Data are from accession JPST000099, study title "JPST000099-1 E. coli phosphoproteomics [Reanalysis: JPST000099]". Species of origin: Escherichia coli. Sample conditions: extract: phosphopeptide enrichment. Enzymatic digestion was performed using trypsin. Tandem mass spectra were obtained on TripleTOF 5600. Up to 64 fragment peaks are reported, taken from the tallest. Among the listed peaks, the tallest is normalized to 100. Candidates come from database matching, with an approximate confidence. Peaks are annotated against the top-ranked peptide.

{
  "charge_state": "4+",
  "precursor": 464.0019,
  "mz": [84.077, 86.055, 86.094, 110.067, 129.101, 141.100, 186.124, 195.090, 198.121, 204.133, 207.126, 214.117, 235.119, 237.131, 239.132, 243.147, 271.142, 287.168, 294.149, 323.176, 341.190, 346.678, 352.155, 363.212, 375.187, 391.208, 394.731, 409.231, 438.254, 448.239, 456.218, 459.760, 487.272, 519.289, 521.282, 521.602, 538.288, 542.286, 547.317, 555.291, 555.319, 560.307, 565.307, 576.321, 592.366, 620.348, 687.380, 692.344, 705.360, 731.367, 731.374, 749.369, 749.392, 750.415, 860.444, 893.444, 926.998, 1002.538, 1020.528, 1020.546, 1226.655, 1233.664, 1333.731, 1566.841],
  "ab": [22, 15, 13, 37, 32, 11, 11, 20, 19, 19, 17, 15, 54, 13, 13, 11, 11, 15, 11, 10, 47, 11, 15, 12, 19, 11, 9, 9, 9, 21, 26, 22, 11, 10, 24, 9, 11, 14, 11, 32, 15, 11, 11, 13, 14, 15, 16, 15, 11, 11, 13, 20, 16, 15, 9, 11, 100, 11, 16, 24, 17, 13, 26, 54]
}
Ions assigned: {"y2": 204.133, "y3": 341.190, "y4": 456.218, "y5": 555.291, "y6": 692.344, "y6²⁺": 346.678, "y7": 749.369, "y7²⁺": 375.187, "y10": 1020.528, "y11²⁺": 560.307, "y15": 1566.841, "b2": 287.168, "b4": 521.282, "b5": 620.348, "y1-H2O": 129.101, "y2-H2O": 186.124, "y7-H2O": 731.367, "b9-H2O²⁺": 487.272, "internal KPH": 363.212, "immonium L/I": 86.094}
Best candidate: [Carbamidomethyl]-TKPHVNVGTIGHVDHGK
Confidence: uncertain
Lower-ranked matches: TKPH[Carbamidomethyl]VNVGTIGHVDHGK (outside chance); TK[Carbamidomethyl]PHVNVGTIGHVDHGK (outside chance)